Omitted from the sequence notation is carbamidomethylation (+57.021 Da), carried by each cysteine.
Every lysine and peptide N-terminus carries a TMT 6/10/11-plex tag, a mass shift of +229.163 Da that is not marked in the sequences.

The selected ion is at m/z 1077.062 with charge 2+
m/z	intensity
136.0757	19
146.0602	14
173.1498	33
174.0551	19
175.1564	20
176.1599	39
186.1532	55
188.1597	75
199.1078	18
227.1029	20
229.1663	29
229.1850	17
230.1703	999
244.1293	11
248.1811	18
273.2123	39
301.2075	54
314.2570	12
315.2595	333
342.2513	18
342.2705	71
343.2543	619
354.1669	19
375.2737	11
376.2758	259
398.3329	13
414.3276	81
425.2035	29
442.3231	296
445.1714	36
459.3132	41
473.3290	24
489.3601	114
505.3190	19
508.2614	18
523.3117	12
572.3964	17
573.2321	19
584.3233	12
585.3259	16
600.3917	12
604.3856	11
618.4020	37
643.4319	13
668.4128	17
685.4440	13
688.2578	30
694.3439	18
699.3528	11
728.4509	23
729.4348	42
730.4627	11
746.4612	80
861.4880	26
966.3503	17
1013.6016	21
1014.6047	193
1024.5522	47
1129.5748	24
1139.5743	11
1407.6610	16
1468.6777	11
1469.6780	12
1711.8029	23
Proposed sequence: IVPEW(+31.99)QDYDQEIK - strong
Modifications: dioxidation on W5; Calculated mass: 2152.1094 Da; Explained intensity: 75%; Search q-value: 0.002; Protein match: UDP-glucose:glycoprotein glucosyltransferase 1 (Uggt1, Q6P5E4); Precursor neutral mass: 2152.109 Da; Residues the ladder does not order: P3-E4, W5-Q6
Annotated peaks:
136.08,imm. Y
199.11,PE-CO internal
227.10,PE internal
230.17,tag ion
315.26,a1
343.25,b1
376.28,y1
414.33,a2
442.32,b2
445.17,PEW(+31.99) internal
489.36,y2
573.23,PEW(+31.99)Q internal
600.39,y3-H2O
618.40,y3
668.41,b4
688.26,PEW(+31.99)QD internal
728.45,y4-H2O
729.43,y4-NH3
746.46,y4
861.49,y5
1024.55,y6
1129.57,b7
1139.57,y7
1407.66,b9
1468.68,y9-NH3
1469.68,y9-NH3 iso1
1711.80,y11

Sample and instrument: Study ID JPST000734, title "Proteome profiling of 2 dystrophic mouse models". The sample under study is from Mus musculus. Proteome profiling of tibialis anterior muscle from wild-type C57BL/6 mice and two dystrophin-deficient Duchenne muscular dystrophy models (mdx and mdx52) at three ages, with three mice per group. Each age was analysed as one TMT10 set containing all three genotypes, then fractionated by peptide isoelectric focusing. Conditions of this sample: strain: C57BL/6 background; material: tibialis anterior muscle; health: mixed: healthy and Duchenne muscular dystrophy models; time: 80 weeks of age; multiplexed genotypes: wild type, mdx, mdx52 (3 mice each); fraction: IEF fraction 17. The proteins had been digested by trypsin. Measured on Q Exactive (HCD).